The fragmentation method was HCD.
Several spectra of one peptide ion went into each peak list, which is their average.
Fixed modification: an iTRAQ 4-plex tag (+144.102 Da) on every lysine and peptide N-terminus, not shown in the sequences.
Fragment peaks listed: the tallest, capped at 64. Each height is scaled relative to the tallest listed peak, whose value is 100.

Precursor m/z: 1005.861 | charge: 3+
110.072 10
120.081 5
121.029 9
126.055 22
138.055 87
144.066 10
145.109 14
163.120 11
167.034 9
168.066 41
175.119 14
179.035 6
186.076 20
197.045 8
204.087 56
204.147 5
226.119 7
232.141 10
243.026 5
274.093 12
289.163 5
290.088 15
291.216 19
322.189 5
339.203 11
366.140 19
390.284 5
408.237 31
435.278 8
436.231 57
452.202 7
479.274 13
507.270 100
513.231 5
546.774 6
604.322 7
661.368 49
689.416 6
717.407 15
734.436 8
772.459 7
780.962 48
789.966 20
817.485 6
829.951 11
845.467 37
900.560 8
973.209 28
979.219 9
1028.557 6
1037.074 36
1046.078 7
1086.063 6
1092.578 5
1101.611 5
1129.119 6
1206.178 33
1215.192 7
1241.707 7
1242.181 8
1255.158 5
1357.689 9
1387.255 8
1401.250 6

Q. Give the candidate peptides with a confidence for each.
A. SGFAPLQPQSAEPPPRPKT[+79.9663]PEIFR
Confidence: very strong, 98%
Next best: none

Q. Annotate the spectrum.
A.
  175.119 y1
  322.189 y2
  661.368 y5
  829.951 y12²⁺
  1086.063 y17²⁺
  1255.158 y20²⁺
  232.141 b1
  289.163 b2
  436.231 b3
  507.270 b4
  604.322 b5
  717.407 b6
  845.467 b7
  1357.689 b12
  780.962 y12-H3PO4²⁺
  1037.074 y17-H3PO4²⁺
  1206.178 y20-H3PO4²⁺
  1129.119 b19-H3PO4²⁺
  1242.181 b21-H3PO4²⁺
  204.147 a1
  408.237 a3
  479.274 a4
  689.416 a6
  973.209 precursor-H3PO4³⁺
  226.119 QP internal
  339.203 PLQ internal
  513.231 PQSAE internal
  120.081 imm(F)
  145.109 whole tag

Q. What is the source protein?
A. Neutrophil cytosol factor 2 (Ncf2, O70145), residues 215 to 238.

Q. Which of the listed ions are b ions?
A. b1, b2, b3, b4, b5, b6, b7 and b12.

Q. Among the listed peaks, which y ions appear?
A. y1, y2, y5, y12, y17 and y20.

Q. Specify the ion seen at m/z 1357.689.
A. You are looking at b12 at m/z 1357.689, which corresponds to the first 12 residues (SGFAPLQPQSAE), charge 1+.